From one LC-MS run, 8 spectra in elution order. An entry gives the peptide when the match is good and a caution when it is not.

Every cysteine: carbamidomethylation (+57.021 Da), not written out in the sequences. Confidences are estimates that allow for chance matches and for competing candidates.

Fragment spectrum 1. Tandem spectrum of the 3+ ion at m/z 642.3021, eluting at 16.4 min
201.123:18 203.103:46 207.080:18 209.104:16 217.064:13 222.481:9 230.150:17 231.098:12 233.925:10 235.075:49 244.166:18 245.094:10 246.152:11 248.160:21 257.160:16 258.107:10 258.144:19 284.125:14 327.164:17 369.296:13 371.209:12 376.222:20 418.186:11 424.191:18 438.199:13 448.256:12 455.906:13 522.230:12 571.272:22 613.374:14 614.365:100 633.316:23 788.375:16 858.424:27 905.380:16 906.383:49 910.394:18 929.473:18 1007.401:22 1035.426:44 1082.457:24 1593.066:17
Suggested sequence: M(+15.99)SSISGHAAHAAGPADATQK at M+1 70%
Fragment matches:
ion	m/z
a2	207.08
b2-H2O	217.06
b2	235.08
y2-H2O	257.16
b3-CH4SO	258.11
y2-NH3	258.14
internal-PAD	284.13
y3	376.22
b5	522.23
y6	633.32
y9	858.42
y10	929.47

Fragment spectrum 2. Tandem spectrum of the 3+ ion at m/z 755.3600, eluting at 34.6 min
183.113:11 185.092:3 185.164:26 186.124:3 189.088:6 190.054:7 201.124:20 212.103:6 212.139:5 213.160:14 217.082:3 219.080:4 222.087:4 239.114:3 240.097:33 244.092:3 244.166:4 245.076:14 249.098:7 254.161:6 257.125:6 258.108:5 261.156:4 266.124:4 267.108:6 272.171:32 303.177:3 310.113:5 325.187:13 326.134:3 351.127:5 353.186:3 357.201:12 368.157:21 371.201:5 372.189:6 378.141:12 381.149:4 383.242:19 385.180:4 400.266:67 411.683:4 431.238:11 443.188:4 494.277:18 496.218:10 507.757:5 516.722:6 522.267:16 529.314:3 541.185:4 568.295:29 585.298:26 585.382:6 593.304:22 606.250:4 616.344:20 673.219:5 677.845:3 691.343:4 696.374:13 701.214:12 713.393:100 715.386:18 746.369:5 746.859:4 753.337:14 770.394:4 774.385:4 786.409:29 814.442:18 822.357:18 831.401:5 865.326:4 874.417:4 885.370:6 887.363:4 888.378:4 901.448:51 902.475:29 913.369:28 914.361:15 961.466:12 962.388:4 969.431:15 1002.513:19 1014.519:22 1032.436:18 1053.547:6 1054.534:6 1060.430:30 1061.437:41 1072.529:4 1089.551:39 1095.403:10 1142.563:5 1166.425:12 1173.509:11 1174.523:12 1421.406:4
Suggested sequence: VLDGHACCFISTSTPSEPRK at M+2 99%
Fragment matches:
ion	m/z
a2	185.16
b2	213.16
internal-GHA	266.12
internal-DGH	310.11
y6 2+	357.20
internal-DGHA	381.15
y3-NH3	383.24
y3	400.27
b5	522.27
y4	529.31
b6	593.30
y5	616.34
y6-NH3	696.37
y6	713.39
y13-H2O 2+	746.37
y13-NH3 2+	746.86
b7	753.34
y7	814.44
a8	885.37
b8	913.37
y9	1002.51
a9	1032.44
b9	1060.43
b9 13C	1061.44
y10-NH3	1072.53
y10	1089.55
b10	1173.51

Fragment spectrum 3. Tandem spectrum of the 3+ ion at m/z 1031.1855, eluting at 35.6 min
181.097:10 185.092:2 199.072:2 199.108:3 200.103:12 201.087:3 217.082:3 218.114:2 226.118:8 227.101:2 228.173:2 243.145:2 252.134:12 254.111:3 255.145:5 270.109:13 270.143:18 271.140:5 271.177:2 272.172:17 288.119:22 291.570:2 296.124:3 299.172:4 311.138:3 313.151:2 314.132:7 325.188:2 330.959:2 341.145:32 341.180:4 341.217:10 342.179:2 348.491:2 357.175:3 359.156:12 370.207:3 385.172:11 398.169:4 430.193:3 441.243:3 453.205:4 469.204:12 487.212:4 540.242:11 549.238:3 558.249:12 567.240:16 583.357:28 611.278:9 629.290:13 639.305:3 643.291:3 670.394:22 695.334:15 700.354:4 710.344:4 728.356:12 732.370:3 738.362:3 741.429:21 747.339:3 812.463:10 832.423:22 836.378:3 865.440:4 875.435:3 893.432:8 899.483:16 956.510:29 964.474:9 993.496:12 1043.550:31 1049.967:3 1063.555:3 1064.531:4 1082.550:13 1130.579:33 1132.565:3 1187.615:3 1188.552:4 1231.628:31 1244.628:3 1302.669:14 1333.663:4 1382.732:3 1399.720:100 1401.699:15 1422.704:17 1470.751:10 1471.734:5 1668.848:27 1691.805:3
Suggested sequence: ASEAAGAAVKPEPQDPTAPATSSGSAASPTLPR at M+1 98%
Fragment matches:
ion	m/z
internal-PT-H2O	181.10
internal-SP	185.09
internal-SE-H2O	199.07
internal-PT	199.11
internal-AAG	200.10
internal-EA	201.09
internal-SE	217.08
internal-PQ	226.12
internal-PE	227.10
internal-VK	228.17
internal-PTA-H2O	252.13
y2-NH3	255.15
b3-H2O	270.11
internal-PTA	270.14
internal-AAGA	271.14
y2	272.17
b3	288.12
internal-GAAV	299.17
b4-H2O	341.15
internal-TAPA	341.18
internal-PATS	357.18
b4	359.16
internal-DPTA	385.17
b5	430.19
y9-H2O 2+	441.24
b6-H2O	469.20
b6	487.21
b7-H2O	540.24
b7	558.25
internal-PEPQD	567.24
y5	583.36
b8-H2O	611.28
b8	629.29
y6	670.39
y15 2+	700.35
b9-H2O	710.34
b9	728.36
y7	741.43
y8	812.46
y9	899.48
y10	956.51
y11	1043.55
b12-H2O	1064.53
b12	1082.55
y12	1130.58
y13	1231.63
y14	1302.67
y15	1399.72
b15	1422.70
y16	1470.75
y18	1668.85
b18	1691.81

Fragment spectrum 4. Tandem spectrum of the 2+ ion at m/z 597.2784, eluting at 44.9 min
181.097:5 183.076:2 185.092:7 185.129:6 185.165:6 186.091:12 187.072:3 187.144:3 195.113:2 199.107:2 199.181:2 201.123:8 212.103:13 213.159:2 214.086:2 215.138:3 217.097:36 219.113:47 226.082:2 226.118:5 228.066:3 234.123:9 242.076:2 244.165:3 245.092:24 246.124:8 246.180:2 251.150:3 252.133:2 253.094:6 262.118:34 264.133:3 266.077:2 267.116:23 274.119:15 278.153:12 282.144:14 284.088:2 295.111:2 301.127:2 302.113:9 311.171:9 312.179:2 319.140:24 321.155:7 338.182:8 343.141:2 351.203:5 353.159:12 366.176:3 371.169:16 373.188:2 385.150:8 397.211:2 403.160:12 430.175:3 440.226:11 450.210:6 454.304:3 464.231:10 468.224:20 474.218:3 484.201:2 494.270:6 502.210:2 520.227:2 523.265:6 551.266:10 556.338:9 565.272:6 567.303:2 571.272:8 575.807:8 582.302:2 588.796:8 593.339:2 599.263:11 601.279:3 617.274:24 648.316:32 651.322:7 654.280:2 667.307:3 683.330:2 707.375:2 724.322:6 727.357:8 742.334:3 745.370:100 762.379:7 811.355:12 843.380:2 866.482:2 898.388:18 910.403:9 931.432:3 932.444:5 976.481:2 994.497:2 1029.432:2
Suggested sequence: FNGEPPSWMK at M+1 99%
Fragment matches:
ion	m/z
a2	234.12
b2-NH3	245.09
b2	262.12
internal-PPS-H2O	264.13
y2	278.15
internal-PPS	282.14
b3-H2O	301.13
b3-NH3	302.11
b3	319.14
internal-PSW-H2O	353.16
internal-PSW	371.17
y6 2+	373.19
b4-H2O	430.18
y3	464.23
internal-PPSW	468.22
internal-PSWM	502.21
y4	551.27
internal-PPSWM	599.26
y5	648.32
y6-H2O	727.36
y6	745.37
y8	931.43

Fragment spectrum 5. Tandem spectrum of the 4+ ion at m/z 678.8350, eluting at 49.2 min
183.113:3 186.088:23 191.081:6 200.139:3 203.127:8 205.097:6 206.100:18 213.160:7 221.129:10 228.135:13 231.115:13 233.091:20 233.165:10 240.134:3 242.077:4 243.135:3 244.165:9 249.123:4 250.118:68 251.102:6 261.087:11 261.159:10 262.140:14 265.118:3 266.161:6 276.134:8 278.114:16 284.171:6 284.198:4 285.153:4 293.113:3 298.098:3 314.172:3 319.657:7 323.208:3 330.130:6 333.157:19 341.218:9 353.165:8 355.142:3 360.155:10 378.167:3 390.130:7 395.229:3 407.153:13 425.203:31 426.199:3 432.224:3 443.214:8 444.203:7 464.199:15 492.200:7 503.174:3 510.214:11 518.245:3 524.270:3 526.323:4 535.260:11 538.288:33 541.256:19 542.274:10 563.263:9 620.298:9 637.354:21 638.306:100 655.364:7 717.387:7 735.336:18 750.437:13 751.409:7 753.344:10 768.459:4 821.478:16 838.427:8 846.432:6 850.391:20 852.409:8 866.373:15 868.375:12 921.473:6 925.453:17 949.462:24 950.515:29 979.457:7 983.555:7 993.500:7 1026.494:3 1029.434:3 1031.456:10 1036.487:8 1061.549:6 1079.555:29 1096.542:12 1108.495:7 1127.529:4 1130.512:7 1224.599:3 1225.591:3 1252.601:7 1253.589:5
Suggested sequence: MFGQVPPPKEGEDVFQSSLPPCHK at M+1 90%
Fragment matches:
ion	m/z
y2-H2O	266.16
y2	284.17
y5 2+	319.66
y3	444.20
b4	464.20
y4	541.26
b5	563.26
y5	638.31
y7	838.43
y8	925.45
y18 2+	1026.49
y9-NH3	1036.49

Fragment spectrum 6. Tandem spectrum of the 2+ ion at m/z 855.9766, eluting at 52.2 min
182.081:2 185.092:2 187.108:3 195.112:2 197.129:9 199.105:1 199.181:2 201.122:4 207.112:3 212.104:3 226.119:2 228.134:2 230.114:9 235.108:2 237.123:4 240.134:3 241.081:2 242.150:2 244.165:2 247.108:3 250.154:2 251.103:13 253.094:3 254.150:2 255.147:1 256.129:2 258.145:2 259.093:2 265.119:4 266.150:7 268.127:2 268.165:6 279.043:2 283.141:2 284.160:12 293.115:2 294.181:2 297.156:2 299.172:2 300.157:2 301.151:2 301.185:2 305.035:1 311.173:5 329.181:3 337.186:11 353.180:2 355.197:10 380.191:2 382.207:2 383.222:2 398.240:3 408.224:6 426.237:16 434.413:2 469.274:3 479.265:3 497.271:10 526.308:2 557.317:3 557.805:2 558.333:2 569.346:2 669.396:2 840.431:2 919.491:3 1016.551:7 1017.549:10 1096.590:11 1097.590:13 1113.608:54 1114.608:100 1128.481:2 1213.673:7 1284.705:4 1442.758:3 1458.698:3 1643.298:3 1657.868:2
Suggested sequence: APVSAAVPPSASGPFVVR at M+2 90%
Fragment matches:
ion	m/z
internal-SAA-H2O	212.10
internal-SAA	230.11
internal-VSA-H2O	240.13
internal-AAV	242.15
b3-H2O	250.15
internal-PSA	256.13
internal-VSA	258.15
internal-PVS-H2O	266.15
b3	268.17
internal-PVS	284.16
internal-VPP	294.18
internal-VSAA	329.18
b4-H2O	337.19
internal-PPSA	353.18
b4	355.20
a5	398.24
b5-H2O	408.22
b5	426.24
a6	469.27
b6-H2O	479.27
b6	497.27
y9	919.49
y10	1016.55
b12-H2O	1017.55
y11-NH3	1096.59
y11-NH3 13C	1097.59
y11	1113.61
y11 13C	1114.61

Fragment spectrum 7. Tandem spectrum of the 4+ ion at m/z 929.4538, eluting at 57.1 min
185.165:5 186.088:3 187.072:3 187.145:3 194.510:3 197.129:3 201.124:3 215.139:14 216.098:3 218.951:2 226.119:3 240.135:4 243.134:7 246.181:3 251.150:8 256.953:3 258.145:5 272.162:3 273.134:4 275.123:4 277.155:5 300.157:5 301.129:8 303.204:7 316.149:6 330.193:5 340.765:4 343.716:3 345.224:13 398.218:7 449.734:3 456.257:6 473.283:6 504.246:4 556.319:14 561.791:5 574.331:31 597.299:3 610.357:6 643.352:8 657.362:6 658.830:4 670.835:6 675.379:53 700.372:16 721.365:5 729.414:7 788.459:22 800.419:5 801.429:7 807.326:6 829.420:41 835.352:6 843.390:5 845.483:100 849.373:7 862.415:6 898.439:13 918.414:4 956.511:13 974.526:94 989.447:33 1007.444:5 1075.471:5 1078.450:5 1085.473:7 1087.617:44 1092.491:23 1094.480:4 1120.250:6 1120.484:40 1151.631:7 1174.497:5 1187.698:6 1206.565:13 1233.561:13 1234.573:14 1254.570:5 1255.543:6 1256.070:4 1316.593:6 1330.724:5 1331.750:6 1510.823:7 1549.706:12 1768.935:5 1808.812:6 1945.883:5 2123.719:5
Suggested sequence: RLTANSGECMITVDMQ(+0.98)HHSAAAGSVIEGLTTQGLR at M+2 80%; RLTANSGECMITVDMQHHSAAAGSVIEGLTTQGLR at M+3 10%
Fragment matches for the leading candidate:
ion	m/z
internal-AN	186.09
internal-GE	187.07
internal-LT-CO	187.15
internal-LT-H2O	197.13
internal-TV	201.12
internal-LT	215.14
internal-AGS	216.10
internal-IE	243.13
internal-GLT	272.16
internal-HH	275.12
internal-IEG	300.16
internal-TVD	316.15
y3	345.22
y4-NH3	456.26
y4	473.28
b5	556.32
y5	574.33
b6	643.35
y6-H2O	657.36
y6	675.38
b7	700.37
y7	788.46
b8	829.42
y8	845.48
y9-H2O	956.51
y9	974.53
b9	989.45
b19 2+	1085.47
y10	1087.62
a10	1092.49
b10	1120.48
b11	1233.56
b11 13C	1234.57
b24-NH3 2+	1255.54
b12-H2O	1316.59
y13	1330.72
b16	1808.81

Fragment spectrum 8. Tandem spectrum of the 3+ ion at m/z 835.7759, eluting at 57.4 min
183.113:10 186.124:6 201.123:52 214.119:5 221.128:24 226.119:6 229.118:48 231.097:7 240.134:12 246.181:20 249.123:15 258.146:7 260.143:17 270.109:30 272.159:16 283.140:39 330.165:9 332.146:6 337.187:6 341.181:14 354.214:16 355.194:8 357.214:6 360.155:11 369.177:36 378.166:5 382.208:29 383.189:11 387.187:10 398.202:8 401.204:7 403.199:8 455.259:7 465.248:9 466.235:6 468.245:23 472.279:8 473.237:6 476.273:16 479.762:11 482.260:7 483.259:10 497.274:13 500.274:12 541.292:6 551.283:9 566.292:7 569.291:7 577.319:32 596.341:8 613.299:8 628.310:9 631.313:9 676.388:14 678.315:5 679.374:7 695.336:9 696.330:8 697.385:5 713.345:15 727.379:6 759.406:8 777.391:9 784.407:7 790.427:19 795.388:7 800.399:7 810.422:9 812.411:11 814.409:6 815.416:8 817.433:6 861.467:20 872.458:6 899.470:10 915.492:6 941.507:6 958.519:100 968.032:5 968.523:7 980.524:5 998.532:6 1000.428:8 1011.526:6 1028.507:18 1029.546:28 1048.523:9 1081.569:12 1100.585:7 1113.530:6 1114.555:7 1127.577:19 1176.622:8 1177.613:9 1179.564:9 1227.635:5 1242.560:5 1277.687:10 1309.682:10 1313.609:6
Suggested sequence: VETGIMKPGDVVTFAPANVTTEVK at M+2 99%
Fragment matches:
ion	m/z
internal-NV-CO	186.12
a2	201.12
internal-NV	214.12
internal-TF-CO	221.13
b2	229.12
internal-ET	231.10
internal-APA	240.13
y2	246.18
internal-TF	249.12
internal-MK	260.14
internal-PGD	270.11
internal-TGI	272.16
internal-PAN	283.14
b3	330.17
internal-TTE	332.15
y3-H2O	357.21
b4-H2O	369.18
internal-PANV	382.21
b4	387.19
internal-KPGD	398.20
internal-ETGI	401.20
internal-TGIM	403.20
internal-PGDVV	468.25
a5	472.28
y4	476.27
y9 2+	479.76
b5-H2O	482.26
internal-PANVT	483.26
b5	500.27
internal-PGDVVT	569.29
y5	577.32
b6-H2O	613.30
b6	631.31
y6	676.39
b7	759.41
y7	790.43
y8	861.47
y9	958.52
b10	1028.51
b11	1127.58
y11	1176.62
b13-H2O	1309.68

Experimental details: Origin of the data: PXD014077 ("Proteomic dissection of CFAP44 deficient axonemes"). Sample species: Leishmania mexicana MHOM/GT/2001/U1103. Experimental condition: strain: MHOM/GT/2001/U1103 Cas9 T7; material: flagellar skeletons (axonemes) of promastigotes; genotype: parental (Cas9 T7); extract: detergent- and salt-insoluble flagellar skeleton fraction. The proteins had been digested by trypsin. Precursors were fragmented using HCD; instrument: Q Exactive.